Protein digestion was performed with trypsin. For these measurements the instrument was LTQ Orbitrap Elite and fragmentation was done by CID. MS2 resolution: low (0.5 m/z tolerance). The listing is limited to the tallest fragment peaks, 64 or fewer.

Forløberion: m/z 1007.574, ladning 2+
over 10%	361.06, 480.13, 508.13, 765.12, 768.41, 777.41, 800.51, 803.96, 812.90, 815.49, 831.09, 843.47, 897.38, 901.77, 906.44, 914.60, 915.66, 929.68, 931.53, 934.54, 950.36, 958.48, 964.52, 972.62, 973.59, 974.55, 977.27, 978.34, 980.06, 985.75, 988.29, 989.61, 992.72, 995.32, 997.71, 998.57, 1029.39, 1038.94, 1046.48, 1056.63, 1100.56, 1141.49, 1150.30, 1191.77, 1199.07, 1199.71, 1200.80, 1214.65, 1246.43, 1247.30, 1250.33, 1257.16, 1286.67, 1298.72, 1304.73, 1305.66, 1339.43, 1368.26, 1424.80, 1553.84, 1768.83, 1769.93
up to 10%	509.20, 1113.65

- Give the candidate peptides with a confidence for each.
  YLIAPGTVVAAGTPIASISGR
Confidence: 99%

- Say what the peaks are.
    800.51 y8
  958.48 y10 +GT
  1029.39 y11 +A
  1100.56 y12 +A
  1199.71 y13 +V
  1298.72 y14 +V
  1553.84 y17 +PGT
  777.41 y17^2
  812.90 y18^2 +A
  815.49 b8
  914.60 b9 +V
  985.75 b10 +A
  1056.63 b11 +A
  1113.65 b12 +G
  1214.65 b13 +T
  1424.80 b15 +PI
  768.41 y17-H2O^2
  803.96 y18-H2O^2
  998.57 parent-H2O^2
  915.66 b9+i

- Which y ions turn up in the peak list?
  y8, y10, y11, y12, y13, y14, y17 and y18.

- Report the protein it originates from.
  Efflux transporter periplasmic adaptor subunit (BAE27_03620, A0A1E7Z307), residues 162 to 182.

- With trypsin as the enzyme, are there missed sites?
  There are none.

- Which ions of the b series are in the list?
  b8, b9, b10, b11, b12, b13 and b15.